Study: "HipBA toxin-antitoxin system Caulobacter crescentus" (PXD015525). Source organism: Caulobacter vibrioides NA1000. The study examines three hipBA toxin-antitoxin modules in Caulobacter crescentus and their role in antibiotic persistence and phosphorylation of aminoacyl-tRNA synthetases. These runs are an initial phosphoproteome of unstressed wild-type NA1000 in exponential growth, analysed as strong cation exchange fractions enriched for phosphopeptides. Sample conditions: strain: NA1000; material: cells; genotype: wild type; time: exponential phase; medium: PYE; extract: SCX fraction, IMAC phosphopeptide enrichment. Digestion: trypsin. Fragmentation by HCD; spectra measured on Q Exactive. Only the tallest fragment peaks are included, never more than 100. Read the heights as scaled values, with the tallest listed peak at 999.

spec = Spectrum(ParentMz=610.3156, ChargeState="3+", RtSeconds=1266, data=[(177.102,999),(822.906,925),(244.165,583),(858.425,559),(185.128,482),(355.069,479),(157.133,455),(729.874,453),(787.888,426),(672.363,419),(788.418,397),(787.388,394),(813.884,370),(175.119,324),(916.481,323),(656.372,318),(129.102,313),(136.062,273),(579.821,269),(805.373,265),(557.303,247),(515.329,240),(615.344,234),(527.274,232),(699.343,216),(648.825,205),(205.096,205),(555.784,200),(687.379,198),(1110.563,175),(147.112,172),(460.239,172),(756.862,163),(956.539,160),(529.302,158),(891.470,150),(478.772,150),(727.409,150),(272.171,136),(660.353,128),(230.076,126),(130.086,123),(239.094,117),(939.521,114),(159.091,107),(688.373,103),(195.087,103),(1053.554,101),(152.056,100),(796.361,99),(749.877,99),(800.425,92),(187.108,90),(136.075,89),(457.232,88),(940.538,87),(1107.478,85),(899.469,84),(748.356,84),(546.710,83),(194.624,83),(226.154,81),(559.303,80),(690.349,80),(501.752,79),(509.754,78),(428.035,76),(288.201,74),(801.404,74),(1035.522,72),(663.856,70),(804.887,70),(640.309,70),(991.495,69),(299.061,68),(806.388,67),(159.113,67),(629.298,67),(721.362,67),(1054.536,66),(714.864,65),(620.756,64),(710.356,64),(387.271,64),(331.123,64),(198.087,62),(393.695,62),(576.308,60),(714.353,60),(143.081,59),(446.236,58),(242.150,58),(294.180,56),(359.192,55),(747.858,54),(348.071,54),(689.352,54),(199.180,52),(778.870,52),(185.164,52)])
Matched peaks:
mz,ion
175.12,y1 +R
956.54,y8
478.77,y8(2+)
529.30,y9(2+) +T
579.82,y10(2+) +T
615.34,y11(2+) +A
672.36,y12(2+) +N
729.87,y13(2+) +D
787.39,y14(2+) +D
822.91,y15(2+) +A
858.43,y16(2+) +A
185.13,b2 +IA
939.52,y8-NH3
721.36,y13-NH3(2+)
778.87,y14-NH3(2+)
157.13,a2
159.09,Imm-W
787.89,y14(2+) isotope
Sequences that fit:
* IAADDNATTPALTGWRR [99%]
PTMs: none; Elemental formula: C78H125N25O26; Theoretical neutral mass: 1827.9228 Da; Error: +1.2 ppm; Backbone bonds with an ion: 10 of 16; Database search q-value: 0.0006; Stretches of unproven order: P10-R16
Further peaks fit a co-eluting peptide: GFNDTWGHQTGDQVIR, charge 3, m/z 610.96; its peaks: b2 205.10, y2 288.20, y3 387.27, y4 515.33, y6 687.38, y8 916.48, y10 1110.56